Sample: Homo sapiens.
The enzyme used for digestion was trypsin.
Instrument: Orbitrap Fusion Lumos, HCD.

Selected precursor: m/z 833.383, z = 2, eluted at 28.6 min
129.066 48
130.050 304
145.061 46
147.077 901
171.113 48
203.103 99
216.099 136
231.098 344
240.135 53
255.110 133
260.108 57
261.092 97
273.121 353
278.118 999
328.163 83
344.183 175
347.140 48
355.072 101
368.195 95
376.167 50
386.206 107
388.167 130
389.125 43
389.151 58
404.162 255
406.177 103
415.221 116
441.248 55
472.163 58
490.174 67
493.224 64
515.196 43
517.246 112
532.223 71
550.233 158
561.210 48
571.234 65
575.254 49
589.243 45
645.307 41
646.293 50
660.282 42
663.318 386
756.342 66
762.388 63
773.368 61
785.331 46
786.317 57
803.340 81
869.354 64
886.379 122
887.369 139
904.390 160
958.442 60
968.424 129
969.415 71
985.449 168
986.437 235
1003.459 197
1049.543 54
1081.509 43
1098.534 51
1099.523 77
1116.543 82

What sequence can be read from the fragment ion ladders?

Precursor: m/z 833.383; charge: 2+; neutral mass: 1664.751 Da.

y series, read from the C-terminus, starting from water plus a proton (19.018):
y1 147.077: +128.059 = Q
y2 278.118: +131.041 = M
y3 406.177: +128.059 = Q
y5 550.233: +144.056 = maybe G + S; order not shown
y6 663.318: +113.085 = L/I
y7 762.388: +99.070 = V
Last y ion to MH+: 903.37 = a gap of unknown composition

b-ion ladder, read starting at the N-terminus, from a single proton (1.007):
b2 231.098: +230.091 = maybe E + T, or M + V; order not shown
b3 344.183: +113.085 = L/I
b4 415.221: +71.038 = A
b5 575.254: +160.033 = C(+57.02)
b7 803.340: +228.086 = maybe M + P, or N + N; order not shown
b8 904.390: +101.050 = T
b9 1003.459: +99.069 = V
b10 1116.543: +113.084 = L/I

So far the sequence reads {230.091}LAC(cam){228.086}TVL{144.056}QMQ, with masses in place of the unread parts. Mass does not tell L from I, so L stands for either.

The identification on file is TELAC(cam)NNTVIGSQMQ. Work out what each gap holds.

Gap 230.091 -> TE (230.090)
Gap 228.086 -> NN (228.086)
Gap 144.056 -> GS (144.053)
Total: 1664.750 Da calculated, 1664.751 Da from the precursor.

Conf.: almost certain
Fragment annotation:
129.066,y1-H2O
130.050,y1-NH3
145.061,int. GS
147.077,y1
171.113,int. IG
203.103,a2
216.099,int. NT
231.098,b2
255.110,int. GSQ-H2O
260.108,y2-H2O
261.092,y2-NH3
273.121,int. GSQ
278.118,y2
344.183,b3
347.140,int. SQM
386.206,int. IGSQ
388.167,y3-H2O
389.125,int. C(cam)NN
389.151,y3-NH3
404.162,int. GSQM
406.177,y3
415.221,b4
490.174,int. C(cam)NNT
532.223,y5-H2O
550.233,y5
575.254,b5
645.307,y6-H2O
646.293,y6-NH3
663.318,y6
762.388,y7
785.331,b7-H2O
786.317,b7-NH3
803.340,b7
886.379,b8-H2O
887.369,b8-NH3
904.390,b8
985.449,b9-H2O
986.437,b9-NH3
1003.459,b9
1098.534,b10-H2O
1099.523,b10-NH3
1116.543,b10